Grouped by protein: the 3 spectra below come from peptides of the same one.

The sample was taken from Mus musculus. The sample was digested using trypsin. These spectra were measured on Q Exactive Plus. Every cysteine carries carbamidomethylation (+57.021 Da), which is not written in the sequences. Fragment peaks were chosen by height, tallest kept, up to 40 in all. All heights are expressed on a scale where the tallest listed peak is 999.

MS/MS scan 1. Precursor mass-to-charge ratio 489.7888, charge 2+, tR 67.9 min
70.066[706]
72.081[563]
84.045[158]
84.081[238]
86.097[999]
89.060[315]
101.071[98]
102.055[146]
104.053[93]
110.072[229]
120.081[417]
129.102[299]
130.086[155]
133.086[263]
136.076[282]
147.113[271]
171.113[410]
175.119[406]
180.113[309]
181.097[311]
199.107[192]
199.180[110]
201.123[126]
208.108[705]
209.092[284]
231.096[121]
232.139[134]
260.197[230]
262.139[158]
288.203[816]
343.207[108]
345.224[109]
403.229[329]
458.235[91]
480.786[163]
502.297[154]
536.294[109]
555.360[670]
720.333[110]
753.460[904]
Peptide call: QPPTPLLGR
Conf.: 99%
Ion assignments:
ion	m/z
imm L/I	86.097
y7	753.460
imm P	70.066
b2-H2O	208.108
y5	555.360
LG internal	171.113
y1	175.119
PT-H2O internal	181.097
b2-NH3	209.092
PT internal	199.107
precursor-H2O++	480.786
imm Q-NH3	84.045
y2	232.139
y3	345.224
a1	101.071

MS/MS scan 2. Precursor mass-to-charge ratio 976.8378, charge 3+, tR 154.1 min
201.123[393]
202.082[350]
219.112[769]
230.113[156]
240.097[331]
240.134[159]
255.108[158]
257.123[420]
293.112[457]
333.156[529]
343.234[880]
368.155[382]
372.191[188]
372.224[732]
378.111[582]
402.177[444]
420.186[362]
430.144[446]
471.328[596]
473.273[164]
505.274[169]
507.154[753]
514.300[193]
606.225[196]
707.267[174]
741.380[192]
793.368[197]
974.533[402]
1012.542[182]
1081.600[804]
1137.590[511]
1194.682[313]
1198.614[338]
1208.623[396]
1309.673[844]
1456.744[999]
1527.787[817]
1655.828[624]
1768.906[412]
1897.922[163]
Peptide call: FANSLSGVQQQLQAFTAYCTLEKPVK
Conf.: 99%
Ion assignments:
ion	m/z
y12	1456.744
y3	343.234
y11	1309.673
y13	1527.787
b2	219.112
y14	1655.828
y4	471.328
b3	333.156
y9	1137.590
b4-H2O	402.177
QQ internal	257.123
y15	1768.906
y8	974.533
y10	1208.623
SL internal	201.123
b4	420.186
NS internal	202.082
y21++	1198.614

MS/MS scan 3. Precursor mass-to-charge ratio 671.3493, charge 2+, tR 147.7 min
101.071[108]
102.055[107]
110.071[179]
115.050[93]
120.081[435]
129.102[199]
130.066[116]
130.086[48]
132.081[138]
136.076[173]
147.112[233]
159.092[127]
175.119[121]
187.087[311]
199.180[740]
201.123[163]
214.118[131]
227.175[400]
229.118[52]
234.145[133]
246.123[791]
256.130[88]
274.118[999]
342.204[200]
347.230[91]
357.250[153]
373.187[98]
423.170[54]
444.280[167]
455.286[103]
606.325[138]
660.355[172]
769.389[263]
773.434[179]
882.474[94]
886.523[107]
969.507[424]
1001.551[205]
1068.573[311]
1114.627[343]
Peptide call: SWVSLYCVLSK
Conf.: 99%
Ion assignments:
ion	m/z
b2	274.118
a2	246.123
y8	969.507
y9	1068.573
y6	769.389
y1	147.112
y1-H2O	129.102
imm Y	136.076
SL internal	201.123
y5	606.325
y2	234.145
imm W	159.092
b3	373.187
y7	882.474
y3	347.230
YCV internal	423.170
y1-NH3	130.086
Likely co-fragmented peptide: IILDLISESPIK, charge 2, m/z 670.91; its peaks: b2 227.175, y3 357.250, y4 444.280, b4 455.286, y6 660.355, y7 773.434, y8 886.523, y9 1001.551, y10 1114.627

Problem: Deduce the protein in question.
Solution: Spectrin beta chain (Sptbn4, Q8VIE5).